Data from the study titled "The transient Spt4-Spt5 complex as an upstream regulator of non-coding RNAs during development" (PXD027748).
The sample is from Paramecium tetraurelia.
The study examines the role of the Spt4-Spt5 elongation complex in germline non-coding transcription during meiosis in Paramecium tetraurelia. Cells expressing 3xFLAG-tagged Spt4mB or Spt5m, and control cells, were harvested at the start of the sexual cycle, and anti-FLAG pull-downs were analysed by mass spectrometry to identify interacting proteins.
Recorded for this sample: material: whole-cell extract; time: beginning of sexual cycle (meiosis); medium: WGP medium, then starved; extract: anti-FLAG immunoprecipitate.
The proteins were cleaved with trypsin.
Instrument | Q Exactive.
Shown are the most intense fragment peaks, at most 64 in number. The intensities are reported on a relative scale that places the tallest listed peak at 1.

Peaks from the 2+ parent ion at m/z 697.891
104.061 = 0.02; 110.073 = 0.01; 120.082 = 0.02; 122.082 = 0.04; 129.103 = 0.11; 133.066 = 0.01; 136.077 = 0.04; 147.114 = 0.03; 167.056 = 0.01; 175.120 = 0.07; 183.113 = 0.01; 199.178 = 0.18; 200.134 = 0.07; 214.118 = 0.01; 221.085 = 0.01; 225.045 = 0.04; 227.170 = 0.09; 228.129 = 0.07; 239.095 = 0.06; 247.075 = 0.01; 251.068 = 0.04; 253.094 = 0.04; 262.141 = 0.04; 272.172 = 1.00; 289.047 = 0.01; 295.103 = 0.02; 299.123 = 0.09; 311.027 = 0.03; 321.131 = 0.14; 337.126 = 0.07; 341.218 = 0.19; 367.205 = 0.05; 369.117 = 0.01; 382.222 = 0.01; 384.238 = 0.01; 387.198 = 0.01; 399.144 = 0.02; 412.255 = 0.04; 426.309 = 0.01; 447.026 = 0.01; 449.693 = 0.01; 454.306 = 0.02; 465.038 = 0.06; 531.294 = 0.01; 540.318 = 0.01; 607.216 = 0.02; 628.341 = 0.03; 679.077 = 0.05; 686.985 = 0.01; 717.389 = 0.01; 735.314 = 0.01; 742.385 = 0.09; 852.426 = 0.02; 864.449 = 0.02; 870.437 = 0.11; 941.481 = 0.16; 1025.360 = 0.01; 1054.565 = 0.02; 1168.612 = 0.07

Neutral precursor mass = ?
The expression (m/z − 1.00728) × 2 evaluates to 1393.767 Da.

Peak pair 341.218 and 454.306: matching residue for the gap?
Gap of 113.088 observed, consistent with residue mass 113.084 for leucine or isoleucine (L/I).

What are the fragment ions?
175.120 y1 | 199.178 a2 | 272.172 y2 | 341.218 b3 | 387.198 y3 | 412.255 int(INLA) | 426.309 a4 | 454.306 b4 | 628.341 y6 | 742.385 y7 | 852.426 y8-H2O | 870.437 y8 | 941.481 y9 | 1054.565 y10 | 1168.612 y11

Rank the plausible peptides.
IINLAQNGAIDPR - almost certain